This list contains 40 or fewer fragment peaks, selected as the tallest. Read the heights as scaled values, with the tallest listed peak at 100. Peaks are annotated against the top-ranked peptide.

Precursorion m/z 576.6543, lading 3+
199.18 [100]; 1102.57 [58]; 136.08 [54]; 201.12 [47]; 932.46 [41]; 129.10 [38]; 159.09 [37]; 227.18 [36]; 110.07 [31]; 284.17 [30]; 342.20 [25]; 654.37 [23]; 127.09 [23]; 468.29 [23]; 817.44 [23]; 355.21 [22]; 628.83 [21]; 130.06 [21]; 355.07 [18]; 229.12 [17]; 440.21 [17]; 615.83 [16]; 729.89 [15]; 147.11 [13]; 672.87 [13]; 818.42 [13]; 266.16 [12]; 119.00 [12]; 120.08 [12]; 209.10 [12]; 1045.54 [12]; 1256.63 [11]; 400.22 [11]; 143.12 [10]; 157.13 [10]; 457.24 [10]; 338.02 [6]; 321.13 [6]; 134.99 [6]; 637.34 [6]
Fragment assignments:
m/z 147.11: y1 +K
m/z 284.17: y2 +H
m/z 355.21: y3 +A
m/z 468.29: y4 +L
m/z 654.37: y5 +W
m/z 817.44: y6 +Y
m/z 932.46: y7 +D
m/z 1045.54: y8 +I
m/z 1102.57: y9 +G
m/z 615.83: y10++ +K
m/z 729.89: y12++ +DI
m/z 266.16: y2-H2O
m/z 637.34: y5-NH3
m/z 129.10: a1
m/z 201.12: int. LD-CO
m/z 209.10: int. AH
m/z 229.12: int. LD
m/z 342.20: int. LDI
m/z 110.07: Imm-H
m/z 136.08: Imm-Y
m/z 159.09: Imm-W
Proposed sequence: [Carbamyl]-ILDIKGIDYWLAHK
Confidence: 98%
PTMs: carbamylation on the N-terminus | Theoretical neutral mass: 1726.9406 Da | Intensity explained: 61% | Organism: Homo sapiens | Neutral mass: 1726.941 Da | Order not shown by the fragments: I1-L2, D3-I4

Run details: Sample: Homo sapiens. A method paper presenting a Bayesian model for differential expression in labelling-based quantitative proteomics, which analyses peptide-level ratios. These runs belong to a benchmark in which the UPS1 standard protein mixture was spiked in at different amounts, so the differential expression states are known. The sample: material: UPS1 protein standard spike-in; dose: 100 fmol UPS1; method: Q Exactive shotgun LC-MS/MS. Peptides were produced with trypsin as the protease. The fragmentation method was HCD.